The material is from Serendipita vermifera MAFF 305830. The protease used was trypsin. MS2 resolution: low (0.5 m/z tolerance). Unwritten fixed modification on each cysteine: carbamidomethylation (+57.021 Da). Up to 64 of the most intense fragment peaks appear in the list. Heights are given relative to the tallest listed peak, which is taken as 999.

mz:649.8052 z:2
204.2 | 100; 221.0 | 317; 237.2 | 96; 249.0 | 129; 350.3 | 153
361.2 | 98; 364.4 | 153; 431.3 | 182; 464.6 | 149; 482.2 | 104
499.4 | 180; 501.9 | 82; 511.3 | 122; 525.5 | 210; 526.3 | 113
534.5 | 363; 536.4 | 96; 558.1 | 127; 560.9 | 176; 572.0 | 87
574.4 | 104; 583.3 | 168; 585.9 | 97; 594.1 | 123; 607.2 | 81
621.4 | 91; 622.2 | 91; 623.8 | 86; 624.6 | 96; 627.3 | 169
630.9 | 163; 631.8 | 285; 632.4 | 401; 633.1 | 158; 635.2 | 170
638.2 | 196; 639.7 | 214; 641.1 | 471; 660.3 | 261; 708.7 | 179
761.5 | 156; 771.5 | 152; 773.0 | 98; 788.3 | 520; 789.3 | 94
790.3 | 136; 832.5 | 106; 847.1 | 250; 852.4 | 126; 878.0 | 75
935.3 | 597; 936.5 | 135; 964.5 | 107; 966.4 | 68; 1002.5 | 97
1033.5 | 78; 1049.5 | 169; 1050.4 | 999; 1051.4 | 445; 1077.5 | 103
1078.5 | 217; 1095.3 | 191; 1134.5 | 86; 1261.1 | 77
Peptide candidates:
1) TFN(deam)FQNDNLGK - 0.95
Formula: C57H83N15O20 | Monoisotopic mass: 1297.5939 Da | Matched intensity: 43% | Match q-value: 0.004 | Protein's organism: Serendipita vermifera | Neutral mass: 1297.596 Da | Order not fixed by the main ion series: T1-F2, N6-D7, N8-L9, G10-K11
Marked peaks: 204.2 -> y2; 221.0 -> a2; 249.0 -> b2; 431.3 -> y4; 511.3 -> b4; 622.2 -> b5-17; 641.1 -> parent-18(2+); 660.3 -> y6; 788.3 -> y7; 789.3 -> y7 isotope; 935.3 -> y8; 936.5 -> y8 isotope; 964.5 -> b8-18; 1033.5 -> y9-17; 1050.4 -> y9; 1051.4 -> y9 isotope; 1077.5 -> b9-18; 1095.3 -> b9; 1134.5 -> b10-18